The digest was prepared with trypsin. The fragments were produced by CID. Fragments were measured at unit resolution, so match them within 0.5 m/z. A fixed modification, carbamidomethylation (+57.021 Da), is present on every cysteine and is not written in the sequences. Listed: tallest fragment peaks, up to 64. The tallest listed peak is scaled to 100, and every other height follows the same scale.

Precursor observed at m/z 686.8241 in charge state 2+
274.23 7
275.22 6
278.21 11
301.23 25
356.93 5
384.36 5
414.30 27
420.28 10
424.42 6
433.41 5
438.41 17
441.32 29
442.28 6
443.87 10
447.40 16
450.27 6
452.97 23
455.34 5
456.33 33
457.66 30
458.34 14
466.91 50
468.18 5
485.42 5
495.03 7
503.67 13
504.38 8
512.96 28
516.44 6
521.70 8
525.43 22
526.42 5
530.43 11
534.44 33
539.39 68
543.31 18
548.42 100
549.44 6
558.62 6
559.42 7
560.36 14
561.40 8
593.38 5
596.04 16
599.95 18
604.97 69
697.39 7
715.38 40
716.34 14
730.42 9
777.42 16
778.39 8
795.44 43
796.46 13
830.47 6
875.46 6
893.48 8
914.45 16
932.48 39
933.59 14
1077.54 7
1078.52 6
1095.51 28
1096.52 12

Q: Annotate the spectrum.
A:
278.21  y2
441.32  y3
715.38  y5
830.47  y6
274.23  b3
543.31  b5
795.44  b7
932.48  b8
466.91  b8++
1095.51  b9
548.42  b9++
560.36  y4-H2O
697.39  y5-H2O
777.42  b7-H2O
914.45  b8-H2O
1077.54  b9-H2O
442.28  y3 iso1
716.34  y5 iso1
796.46  b7 iso1
933.59  b8 iso1
1096.52  b9 iso1

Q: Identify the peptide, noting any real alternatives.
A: SDALRDHHYMK
Probability: 0.98
Next best: none

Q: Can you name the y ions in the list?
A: y2, y3, y5 and y6.